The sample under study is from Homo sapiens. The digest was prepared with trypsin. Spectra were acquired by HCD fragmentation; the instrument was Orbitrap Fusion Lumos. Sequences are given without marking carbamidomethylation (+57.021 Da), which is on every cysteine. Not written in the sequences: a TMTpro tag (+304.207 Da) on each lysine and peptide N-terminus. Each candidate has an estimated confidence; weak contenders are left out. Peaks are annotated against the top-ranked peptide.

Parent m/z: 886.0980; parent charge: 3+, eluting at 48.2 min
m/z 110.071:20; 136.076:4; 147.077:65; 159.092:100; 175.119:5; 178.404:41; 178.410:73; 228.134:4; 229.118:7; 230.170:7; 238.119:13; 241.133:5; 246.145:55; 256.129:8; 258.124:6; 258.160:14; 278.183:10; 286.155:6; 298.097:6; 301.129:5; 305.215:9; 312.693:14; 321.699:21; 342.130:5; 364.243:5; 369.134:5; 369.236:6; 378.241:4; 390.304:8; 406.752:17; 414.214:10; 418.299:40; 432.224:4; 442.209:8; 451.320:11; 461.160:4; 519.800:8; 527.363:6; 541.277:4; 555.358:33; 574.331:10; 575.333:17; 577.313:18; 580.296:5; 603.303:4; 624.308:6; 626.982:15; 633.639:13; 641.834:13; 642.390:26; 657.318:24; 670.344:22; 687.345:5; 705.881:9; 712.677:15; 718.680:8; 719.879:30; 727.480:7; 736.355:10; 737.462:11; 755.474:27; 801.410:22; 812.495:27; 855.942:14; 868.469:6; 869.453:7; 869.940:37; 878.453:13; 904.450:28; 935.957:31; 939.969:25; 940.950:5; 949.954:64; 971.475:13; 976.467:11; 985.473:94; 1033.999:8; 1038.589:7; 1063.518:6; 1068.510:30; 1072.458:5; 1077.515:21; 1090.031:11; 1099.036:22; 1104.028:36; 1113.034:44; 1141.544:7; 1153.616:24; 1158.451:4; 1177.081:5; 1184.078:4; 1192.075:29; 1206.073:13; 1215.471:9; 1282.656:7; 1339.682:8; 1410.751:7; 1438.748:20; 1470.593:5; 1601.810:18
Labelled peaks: 110.071 is H immonium; 136.076 is Y immonium; 147.077 is y1; 159.092 is W immonium; 228.134 is y2-H2O; 229.118 is y2-NH3; 238.119 is internal APS-H2O; 246.145 is y2; 256.129 is internal APS; 258.124 is internal AW; 258.160 is internal WV-CO; 278.183 is b2^2; 286.155 is internal WV; 298.097 is internal HC; 301.129 is internal YH; 305.215 is intact tag; 312.693 is b3-H2O^2; 321.699 is b3^2; 342.130 is internal PED; 369.134 is internal HCA; 369.236 is b4-H2O^2; 378.241 is b4^2; 390.304 is a1; 406.752 is b5^2; 414.214 is y3-H2O; 418.299 is b1; 432.224 is y3; 442.209 is internal PSAW; 461.160 is internal YHC; 519.800 is b7^2; 527.363 is a2; 541.277 is internal PSAWV; 555.358 is b2; 577.313 is b8^2; 641.834 is b9^2; 642.390 is b3; 670.344 is b10^2; 687.345 is y6; 719.879 is b11^2; 727.480 is a4; 737.462 is b4-H2O; 755.474 is b4; 801.410 is b12^2; 812.495 is b5; 869.940 is b13^2; 940.950 is b14-H2O^2; 949.954 is b14^2; 976.467 is b15-H2O^2; 985.473 is b15^2; 1033.999 is b16^2; 1038.589 is b7; 1068.510 is b17-H2O^2; 1077.515 is b17^2; 1104.028 is b18-H2O^2; 1113.034 is b18^2; 1153.616 is b8; 1206.073 is b19^2; 1282.656 is b9; 1339.682 is b10; 1410.751 is a11; 1438.748 is b11; 1601.810 is b12
Best match: LHSLGPEDEGVYHCAPSAWVQ
Confidence: 99%
Modified residues: only the fixed ones
Precursor error: +0.4 ppm
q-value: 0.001
Neutral mass: 2655.272 Da
Specificity: one end was not made by the enzyme